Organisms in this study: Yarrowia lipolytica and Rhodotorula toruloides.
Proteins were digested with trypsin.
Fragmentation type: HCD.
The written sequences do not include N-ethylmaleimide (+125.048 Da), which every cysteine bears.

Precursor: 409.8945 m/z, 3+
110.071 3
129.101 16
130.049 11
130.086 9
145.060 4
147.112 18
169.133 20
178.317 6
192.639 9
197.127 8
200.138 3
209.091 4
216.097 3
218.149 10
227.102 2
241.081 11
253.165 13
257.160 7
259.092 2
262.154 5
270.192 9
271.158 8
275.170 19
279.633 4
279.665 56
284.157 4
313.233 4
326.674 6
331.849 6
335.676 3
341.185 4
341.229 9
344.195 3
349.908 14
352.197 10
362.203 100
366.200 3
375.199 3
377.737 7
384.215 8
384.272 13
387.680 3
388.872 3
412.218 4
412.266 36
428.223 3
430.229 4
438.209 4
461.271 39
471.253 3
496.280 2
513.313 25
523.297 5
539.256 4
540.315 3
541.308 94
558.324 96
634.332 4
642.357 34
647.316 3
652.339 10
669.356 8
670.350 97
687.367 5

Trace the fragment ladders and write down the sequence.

The precursor's neutral mass is 1226.662 Da, given m/z 409.8945 and charge 3+.

y series, read from the C-terminus, beginning at water plus a proton (19.018):
y1 147.112: +128.094 = K
y2 218.149: +71.037 = A
y3 275.170: +57.021 = G
y4 362.203: +87.033 = S
y5 461.271: +99.068 = V
y6 558.324: +97.053 = P
y7 687.367: +129.043 = E
Going from the last y ion to the whole peptide (MH+): 540.30 = a stretch that the mass alone does not identify

Stepping through the b ions from the N-terminus, beginning from a proton (1.007):
b2 270.192: +269.185 = possibly L/I + R
b3 341.229: +71.037 = A
b4 412.266: +71.037 = A
b5 541.308: +129.042 = E
b6 670.350: +129.042 = E

So far the sequence reads [269.185 Da]AAEEPVSGAK, with masses in place of the unread parts.

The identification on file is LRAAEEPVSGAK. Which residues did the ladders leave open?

LR weighs 269.185, for the gap of 269.185.
Total: 1226.662 Da calculated, 1226.662 Da from the precursor.

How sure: high
Identified fragments:
129.101 → y1-18
130.086 → y1-17
145.060 → internal SG
147.112 → y1
169.133 → internal PV-28
197.127 → internal PV
200.138 → y2-18
209.091 → internal EP-18
216.097 → internal SGA
218.149 → y2
227.102 → internal EP
241.081 → internal EE-18
253.165 → b2-17
257.160 → y3-18
259.092 → internal EE
262.154 → b5-18^2
270.192 → b2
271.158 → b5^2
275.170 → y3
279.665 → y6^2
284.157 → internal PVS
313.233 → a3
326.674 → b6-18^2
335.676 → b6^2
341.229 → b3
344.195 → y4-18
362.203 → y4
375.199 → b7-18^2
384.272 → a4
412.218 → internal PVSGA
412.266 → b4
428.223 → internal RAAE
461.271 → y5
513.313 → a5
523.297 → b5-18
540.315 → y6-18
541.308 → b5
558.324 → y6
642.357 → a6
652.339 → b6-18
669.356 → y7-18
670.350 → b6
687.367 → y7